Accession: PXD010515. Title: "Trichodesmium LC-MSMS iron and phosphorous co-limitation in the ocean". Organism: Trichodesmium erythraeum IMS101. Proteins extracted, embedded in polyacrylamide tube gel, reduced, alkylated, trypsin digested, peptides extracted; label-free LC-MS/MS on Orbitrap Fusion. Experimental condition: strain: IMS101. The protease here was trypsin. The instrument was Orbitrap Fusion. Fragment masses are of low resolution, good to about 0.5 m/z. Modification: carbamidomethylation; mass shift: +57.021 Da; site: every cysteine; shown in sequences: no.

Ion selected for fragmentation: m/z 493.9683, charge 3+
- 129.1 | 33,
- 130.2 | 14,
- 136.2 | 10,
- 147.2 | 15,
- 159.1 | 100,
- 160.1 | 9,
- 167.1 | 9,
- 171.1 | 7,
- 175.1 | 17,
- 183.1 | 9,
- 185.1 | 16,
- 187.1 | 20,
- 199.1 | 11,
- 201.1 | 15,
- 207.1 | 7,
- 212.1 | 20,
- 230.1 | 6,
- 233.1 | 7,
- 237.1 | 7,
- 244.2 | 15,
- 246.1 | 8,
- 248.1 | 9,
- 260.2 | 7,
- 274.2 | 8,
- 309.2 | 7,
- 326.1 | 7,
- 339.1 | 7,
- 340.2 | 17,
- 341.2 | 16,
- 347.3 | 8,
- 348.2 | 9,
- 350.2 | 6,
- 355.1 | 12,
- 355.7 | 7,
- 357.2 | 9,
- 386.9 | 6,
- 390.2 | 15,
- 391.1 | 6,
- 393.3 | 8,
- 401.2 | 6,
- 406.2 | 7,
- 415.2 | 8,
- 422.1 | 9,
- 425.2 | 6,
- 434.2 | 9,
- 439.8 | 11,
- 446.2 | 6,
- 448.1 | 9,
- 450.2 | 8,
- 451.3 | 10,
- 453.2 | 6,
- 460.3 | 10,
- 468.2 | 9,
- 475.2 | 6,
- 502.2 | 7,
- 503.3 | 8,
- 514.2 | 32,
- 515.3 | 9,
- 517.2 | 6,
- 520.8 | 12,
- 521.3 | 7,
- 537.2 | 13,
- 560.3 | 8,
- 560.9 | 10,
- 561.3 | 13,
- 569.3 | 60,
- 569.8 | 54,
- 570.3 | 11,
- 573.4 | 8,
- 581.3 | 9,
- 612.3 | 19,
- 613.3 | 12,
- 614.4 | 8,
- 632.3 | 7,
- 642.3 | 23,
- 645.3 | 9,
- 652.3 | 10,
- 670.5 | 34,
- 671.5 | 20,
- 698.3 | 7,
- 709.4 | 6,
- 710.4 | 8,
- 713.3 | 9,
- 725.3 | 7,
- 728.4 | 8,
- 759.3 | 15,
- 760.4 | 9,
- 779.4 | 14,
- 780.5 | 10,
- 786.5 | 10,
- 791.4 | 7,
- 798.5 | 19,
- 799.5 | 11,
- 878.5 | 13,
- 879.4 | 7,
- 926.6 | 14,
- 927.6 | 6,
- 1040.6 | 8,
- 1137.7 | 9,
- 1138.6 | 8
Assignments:
- y(1), 147.2
- y(2), 260.2
- y(3), 347.3
- y(4), 460.3
- y(5), 573.4
- y(6), 670.5
- y(7), 798.5
- y(8), 926.6
- y(9), 1040.6
- y(9)++, 520.8
- y(10), 1137.7
- y(10)++, 569.3
- b(2), 187.1
- b(3), 244.2
- y(1)-H2O, 129.1
- a(2), 159.1
- y(7) M+1, 799.5
- y(8) M+1, 927.6
- y(10) M+1, 1138.6
Interpretation: SVGVPNQKPLLSLK (99%)
Modifications: none
Calculated monoisotopic mass: 1478.8821 Da
Share of listed intensity explained: 31%
From protein: Ribosomal RNA small subunit methyltransferase G (rsmG, Q10Y54)
Observed mass: 1478.883 Da
Order not shown by the fragments: S1-V2